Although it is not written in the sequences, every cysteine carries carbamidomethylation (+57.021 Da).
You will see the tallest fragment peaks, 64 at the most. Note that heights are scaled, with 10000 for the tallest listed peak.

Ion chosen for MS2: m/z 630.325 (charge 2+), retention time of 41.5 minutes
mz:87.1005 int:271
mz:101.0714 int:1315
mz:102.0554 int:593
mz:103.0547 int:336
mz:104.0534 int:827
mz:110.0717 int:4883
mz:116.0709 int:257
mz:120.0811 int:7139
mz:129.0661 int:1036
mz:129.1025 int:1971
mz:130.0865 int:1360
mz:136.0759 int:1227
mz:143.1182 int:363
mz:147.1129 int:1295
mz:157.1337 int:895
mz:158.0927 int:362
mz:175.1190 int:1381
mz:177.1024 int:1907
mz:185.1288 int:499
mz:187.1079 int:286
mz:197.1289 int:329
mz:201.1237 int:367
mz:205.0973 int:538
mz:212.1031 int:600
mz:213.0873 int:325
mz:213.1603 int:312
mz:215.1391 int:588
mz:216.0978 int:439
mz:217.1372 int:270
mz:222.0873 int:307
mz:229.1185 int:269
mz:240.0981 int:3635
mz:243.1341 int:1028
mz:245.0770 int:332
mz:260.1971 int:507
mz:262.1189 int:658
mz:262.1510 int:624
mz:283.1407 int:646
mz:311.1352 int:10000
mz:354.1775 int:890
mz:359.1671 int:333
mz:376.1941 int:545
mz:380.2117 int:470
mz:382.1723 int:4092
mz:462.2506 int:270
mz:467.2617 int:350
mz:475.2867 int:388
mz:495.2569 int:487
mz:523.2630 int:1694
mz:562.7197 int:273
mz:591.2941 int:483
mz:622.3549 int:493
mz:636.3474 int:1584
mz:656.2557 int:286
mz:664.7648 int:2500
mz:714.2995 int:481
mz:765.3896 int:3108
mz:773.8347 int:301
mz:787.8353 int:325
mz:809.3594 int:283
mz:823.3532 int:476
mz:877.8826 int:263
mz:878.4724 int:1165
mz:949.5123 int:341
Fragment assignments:
y1	175.1190
y2	262.1510
y3	376.1941
y4	523.2630
y5	636.3474
y6	765.3896
y7	878.4724
y8	949.5123
b2	240.0981
b3	311.1352
b4	382.1723
b5	495.2569
y1-NH3	158.0927
y3-NH3	359.1671
b2-H2O	222.0873
a2	212.1031
a3	283.1407
a4	354.1775
a5	467.2617
AI-CO internal	157.1337
AI internal	185.1288
IE-CO internal	215.1391
IE internal	243.1341
FN internal	262.1189
immonium Q	101.0714
immonium E	102.0554
immonium F	120.0811
First choice: [-17.0265]-QQAAIEIFNSR, 99%
Calculated mass: 1258.6306 Da
Explained intensity: 62%
Bond coverage: 9 of 10
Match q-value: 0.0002
Neutral mass: 1258.635 Da
Residues whose order the peaks leave open: Q1-Q2

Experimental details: The biological material was derived from Vibrio anguillarum. Digestion was done with trypsin. Spectra were recorded on Q Exactive using HCD fragmentation.